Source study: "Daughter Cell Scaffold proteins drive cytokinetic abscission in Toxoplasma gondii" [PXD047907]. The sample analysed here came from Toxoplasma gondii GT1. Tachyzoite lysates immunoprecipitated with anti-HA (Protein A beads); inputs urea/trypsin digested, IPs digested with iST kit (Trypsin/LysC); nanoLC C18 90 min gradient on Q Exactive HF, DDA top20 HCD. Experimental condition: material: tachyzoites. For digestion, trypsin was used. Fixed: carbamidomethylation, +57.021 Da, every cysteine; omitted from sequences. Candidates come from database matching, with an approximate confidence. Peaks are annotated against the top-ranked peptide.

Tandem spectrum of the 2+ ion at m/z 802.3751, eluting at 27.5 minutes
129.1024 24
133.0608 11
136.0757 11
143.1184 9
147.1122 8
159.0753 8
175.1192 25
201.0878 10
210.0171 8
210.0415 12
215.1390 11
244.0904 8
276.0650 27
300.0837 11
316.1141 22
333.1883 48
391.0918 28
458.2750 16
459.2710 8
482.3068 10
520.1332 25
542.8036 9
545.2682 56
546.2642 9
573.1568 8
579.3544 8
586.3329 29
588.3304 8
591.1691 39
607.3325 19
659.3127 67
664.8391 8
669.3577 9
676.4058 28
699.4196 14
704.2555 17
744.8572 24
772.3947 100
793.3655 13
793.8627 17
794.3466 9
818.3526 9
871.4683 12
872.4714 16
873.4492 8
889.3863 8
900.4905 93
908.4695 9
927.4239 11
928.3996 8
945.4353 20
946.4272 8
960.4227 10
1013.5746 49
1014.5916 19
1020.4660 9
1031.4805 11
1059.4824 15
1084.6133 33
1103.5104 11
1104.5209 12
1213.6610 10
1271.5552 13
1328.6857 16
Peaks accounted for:
* 175.1192 = y1 +R
* 333.1883 = y3 +SA
* 545.2682 = y5 +PD
* 659.3127 = y6 +N
* 772.3947 = y7 +L
* 900.4905 = y8 +K
* 1013.5746 = y9 +L
* 1084.6133 = y10 +A
* 542.8036 = y10^2
* 1213.6610 = y11 +E
* 607.3325 = y11^2
* 1328.6857 = y12 +D
* 664.8391 = y12^2
* 744.8572 = y13^2 +C
* 276.0650 = b2 +DC
* 391.0918 = b3 +D
* 520.1332 = b4 +E
* 591.1691 = b5 +A
* 704.2555 = b6 +L
* 945.4353 = b8 +KL
* 1059.4824 = b9 +N
* 1271.5552 = b11 +PD
* 573.1568 = b5-H2O
* 927.4239 = b8-H2O
* 928.3996 = b8-NH3
* 1031.4805 = a9
* 793.3655 = p-H2O^2
* 793.8627 = p-NH3^2
* 159.0753 = int(SA)
* 201.0878 = int(EA)
* 316.1141 = int(DEA)
ID: DCDEALKLNPDSAR
Probability correct: 99%
Runners-up: -
Modifications: only the fixed ones; Chemical formula: C64H106N20O26S; Calculated monoisotopic mass: 1602.7308 Da; Cleavages seen: 11 of 13; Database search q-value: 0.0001; Taxon: Toxoplasma gondii; Measured neutral mass: 1602.736 Da; Order not fixed by the main ion series: P10-D11, S12-A13
Probably co-isolated: RHASFSCYDGASGTSPSTTSGGSAGDLGAPVSR (4+), giving y4 458.2750, y6 586.3329, y7 699.4196, y9 871.4683